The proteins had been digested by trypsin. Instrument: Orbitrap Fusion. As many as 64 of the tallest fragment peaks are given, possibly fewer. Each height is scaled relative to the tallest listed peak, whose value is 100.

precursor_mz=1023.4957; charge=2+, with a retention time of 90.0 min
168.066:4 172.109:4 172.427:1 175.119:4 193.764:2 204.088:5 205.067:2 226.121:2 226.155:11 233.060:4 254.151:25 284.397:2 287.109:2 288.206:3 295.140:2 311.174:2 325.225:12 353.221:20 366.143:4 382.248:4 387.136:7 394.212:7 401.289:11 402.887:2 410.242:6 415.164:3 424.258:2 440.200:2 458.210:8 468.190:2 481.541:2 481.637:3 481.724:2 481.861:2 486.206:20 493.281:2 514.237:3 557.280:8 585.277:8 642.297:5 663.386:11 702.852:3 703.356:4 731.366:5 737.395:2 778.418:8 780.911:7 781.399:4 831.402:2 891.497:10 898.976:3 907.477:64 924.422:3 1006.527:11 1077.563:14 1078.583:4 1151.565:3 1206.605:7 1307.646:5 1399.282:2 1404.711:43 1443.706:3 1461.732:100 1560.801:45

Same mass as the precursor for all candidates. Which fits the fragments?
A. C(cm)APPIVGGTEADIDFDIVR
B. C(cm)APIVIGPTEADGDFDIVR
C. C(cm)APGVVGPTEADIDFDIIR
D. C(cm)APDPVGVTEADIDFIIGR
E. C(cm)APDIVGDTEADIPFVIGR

Best fit: C

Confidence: 99%
Assignments: 175.119 is y1 | 205.067 is a2 | 226.121 is internal APG | 233.060 is b2 | 254.151 is internal PGV | 288.206 is y2 | 353.221 is internal PGVV | 387.136 is b4 | 401.289 is y3 | 410.242 is internal PGVVG | 458.210 is a5 | 468.190 is b5-H2O | 486.206 is b5 | 557.280 is a6 | 585.277 is b6 | 642.297 is b7 | 663.386 is y5 | 702.852 is y12 2+ | 703.356 is y12 2+ iso1 | 731.366 is y13 2+ | 778.418 is y6 | 780.911 is y14 2+ | 891.497 is y7 | 898.976 is y17-NH3 2+ | 907.477 is y17 2+ | 1006.527 is y8 | 1077.563 is y9 | 1206.605 is y10 | 1307.646 is y11 | 1404.711 is y12 | 1443.706 is y13-H2O | 1461.732 is y13 | 1560.801 is y14